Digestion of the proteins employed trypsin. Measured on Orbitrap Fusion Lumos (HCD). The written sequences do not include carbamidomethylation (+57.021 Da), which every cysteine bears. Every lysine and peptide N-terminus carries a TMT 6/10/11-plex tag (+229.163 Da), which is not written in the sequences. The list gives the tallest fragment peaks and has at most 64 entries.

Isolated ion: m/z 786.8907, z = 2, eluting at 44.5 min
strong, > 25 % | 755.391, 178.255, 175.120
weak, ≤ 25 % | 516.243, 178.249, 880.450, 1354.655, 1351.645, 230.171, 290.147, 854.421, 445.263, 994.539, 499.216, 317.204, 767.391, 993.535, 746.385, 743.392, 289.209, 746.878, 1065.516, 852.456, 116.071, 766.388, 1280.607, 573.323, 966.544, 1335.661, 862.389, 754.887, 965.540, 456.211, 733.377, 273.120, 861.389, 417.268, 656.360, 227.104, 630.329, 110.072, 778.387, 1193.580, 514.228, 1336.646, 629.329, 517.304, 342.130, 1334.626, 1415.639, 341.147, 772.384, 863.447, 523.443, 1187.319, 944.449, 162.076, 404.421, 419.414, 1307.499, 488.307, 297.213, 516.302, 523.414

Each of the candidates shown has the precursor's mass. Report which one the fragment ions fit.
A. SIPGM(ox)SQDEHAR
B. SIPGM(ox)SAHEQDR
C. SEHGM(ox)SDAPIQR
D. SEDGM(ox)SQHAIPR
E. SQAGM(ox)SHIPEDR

E

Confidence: almost certain, 99%
Fragment assignments:
175.120 → y1
290.147 → y2
516.243 → y4
629.329 → y5
766.388 → y6
317.204 → b1
445.263 → b2
516.302 → b3
573.323 → b4
944.449 → b7
273.120 → y2-NH3
499.216 → y4-NH3
656.360 → b5-CH4SO
743.392 → b6-CH4SO
880.450 → b7-CH4SO
993.535 → b8-CH4SO
289.209 → a1
417.268 → a2
488.307 → a3
754.887 → precursor-CH4SO 2+
342.130 → internal PED
110.072 → imm(H)
230.171 → intact tag
994.539 → b8-CH4SO M+1